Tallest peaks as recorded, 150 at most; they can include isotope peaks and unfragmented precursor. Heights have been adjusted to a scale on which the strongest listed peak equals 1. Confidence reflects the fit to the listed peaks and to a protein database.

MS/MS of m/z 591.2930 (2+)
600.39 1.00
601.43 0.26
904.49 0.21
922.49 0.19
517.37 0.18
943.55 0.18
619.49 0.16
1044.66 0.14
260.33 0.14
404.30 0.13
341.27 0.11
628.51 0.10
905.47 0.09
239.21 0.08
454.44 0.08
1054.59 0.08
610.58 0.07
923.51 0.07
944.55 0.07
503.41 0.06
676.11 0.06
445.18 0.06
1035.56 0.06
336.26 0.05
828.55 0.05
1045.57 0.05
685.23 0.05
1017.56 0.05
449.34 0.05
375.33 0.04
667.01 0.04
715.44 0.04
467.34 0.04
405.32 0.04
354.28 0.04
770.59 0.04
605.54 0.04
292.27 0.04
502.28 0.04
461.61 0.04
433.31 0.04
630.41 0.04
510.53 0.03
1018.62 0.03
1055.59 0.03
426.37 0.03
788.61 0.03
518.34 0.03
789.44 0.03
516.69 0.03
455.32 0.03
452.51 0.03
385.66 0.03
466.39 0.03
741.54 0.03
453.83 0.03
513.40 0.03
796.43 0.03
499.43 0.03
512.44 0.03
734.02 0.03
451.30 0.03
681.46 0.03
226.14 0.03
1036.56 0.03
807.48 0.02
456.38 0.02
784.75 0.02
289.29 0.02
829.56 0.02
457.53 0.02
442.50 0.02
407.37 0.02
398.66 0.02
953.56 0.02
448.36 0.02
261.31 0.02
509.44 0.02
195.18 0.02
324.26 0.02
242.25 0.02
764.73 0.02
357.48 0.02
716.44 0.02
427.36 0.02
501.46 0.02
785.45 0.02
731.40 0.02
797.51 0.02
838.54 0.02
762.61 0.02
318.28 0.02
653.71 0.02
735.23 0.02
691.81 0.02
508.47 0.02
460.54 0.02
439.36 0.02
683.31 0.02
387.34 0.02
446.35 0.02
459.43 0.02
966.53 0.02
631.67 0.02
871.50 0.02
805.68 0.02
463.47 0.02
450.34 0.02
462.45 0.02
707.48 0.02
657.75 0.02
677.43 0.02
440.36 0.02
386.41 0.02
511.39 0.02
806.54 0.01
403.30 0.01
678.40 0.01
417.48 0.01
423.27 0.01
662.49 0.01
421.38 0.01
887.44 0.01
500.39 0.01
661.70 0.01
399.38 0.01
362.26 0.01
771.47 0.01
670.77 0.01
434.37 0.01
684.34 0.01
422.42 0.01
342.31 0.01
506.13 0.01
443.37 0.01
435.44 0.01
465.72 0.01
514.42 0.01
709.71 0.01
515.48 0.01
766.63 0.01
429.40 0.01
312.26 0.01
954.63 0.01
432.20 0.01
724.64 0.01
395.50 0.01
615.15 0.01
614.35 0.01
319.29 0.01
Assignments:
m/z 260.33: y2
m/z 375.33: y3
m/z 503.41: y4
m/z 600.39: y5
m/z 715.44: y6
m/z 828.55: y7
m/z 943.55: y8
m/z 1044.66: y9
m/z 239.21: b2
m/z 354.28: b3
m/z 467.34: b4
m/z 807.48: b7
m/z 404.30: b7++
m/z 922.49: b8
m/z 1035.56: b9
m/z 242.25: y2-H2O
m/z 336.26: b3-H2O
m/z 449.34: b4-H2O
m/z 904.49: b8-H2O
m/z 1017.56: b9-H2O
m/z 450.34: b4-H2O isotope
m/z 601.43: y5 isotope
m/z 716.44: y6 isotope
m/z 829.56: y7 isotope
m/z 923.51: b8 isotope
m/z 944.55: y8 isotope
m/z 1036.56: b9 isotope
m/z 1045.57: y9 isotope
Candidate: HTDLDPQDLK
Probability: 0.99
Calculated mass: 1180.5724 Da
Explained intensity: 49%
Residues whose order the peaks leave open: none

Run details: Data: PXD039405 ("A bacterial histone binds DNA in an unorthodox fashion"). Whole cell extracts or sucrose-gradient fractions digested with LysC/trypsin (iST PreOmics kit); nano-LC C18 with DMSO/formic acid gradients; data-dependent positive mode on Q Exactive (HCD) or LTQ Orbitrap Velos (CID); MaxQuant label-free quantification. Recorded for this sample: organism: Bdellovibrio bacteriovorus; material: cells; extract: sucrose gradient top fraction (soluble cytosolic proteins); method: LTQ Orbitrap Velos, CID, 120 min stepped gradient. Proteins were subjected to digestion with trypsin. Fragment ions were generated by CID. Expect fragment mass errors of up to 0.5 m/z.